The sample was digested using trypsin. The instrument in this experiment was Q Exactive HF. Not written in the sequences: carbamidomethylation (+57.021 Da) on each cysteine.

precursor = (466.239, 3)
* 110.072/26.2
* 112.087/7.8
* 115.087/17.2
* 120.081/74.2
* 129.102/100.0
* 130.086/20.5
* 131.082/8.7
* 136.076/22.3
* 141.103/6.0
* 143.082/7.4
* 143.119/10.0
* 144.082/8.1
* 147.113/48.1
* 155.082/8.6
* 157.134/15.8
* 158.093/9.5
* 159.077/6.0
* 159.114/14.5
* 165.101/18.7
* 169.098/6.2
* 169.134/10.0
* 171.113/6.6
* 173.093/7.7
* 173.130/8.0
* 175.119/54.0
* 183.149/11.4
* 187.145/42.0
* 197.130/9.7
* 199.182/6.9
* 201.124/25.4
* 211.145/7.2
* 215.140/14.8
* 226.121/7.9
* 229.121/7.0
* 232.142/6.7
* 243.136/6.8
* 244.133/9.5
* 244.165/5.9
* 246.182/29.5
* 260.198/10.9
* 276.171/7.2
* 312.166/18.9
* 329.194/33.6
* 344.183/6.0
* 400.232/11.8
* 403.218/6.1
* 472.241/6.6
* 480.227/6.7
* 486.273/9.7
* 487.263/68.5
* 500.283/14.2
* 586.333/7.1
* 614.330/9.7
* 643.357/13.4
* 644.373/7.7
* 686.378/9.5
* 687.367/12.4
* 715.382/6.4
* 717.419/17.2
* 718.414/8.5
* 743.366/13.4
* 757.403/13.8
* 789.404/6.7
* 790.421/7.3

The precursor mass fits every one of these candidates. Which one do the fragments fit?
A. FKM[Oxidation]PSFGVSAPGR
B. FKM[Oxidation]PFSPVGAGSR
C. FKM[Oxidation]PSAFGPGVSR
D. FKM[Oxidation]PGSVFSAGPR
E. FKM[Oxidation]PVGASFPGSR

FKM[Oxidation]PSFGVSAPGR, candidate A.

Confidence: 0.99
Fragment ions:
112.087 → R-NH3 immonium
120.081 → F immonium
158.093 → y1-NH3
165.101 → y3^2
175.119 → y1
226.121 → int. APG
232.142 → y2
244.133 → y5^2
276.171 → b2
312.166 → y3-NH3
329.194 → y3
400.232 → y4
487.263 → y5
586.333 → y6
643.357 → y7
790.421 → y8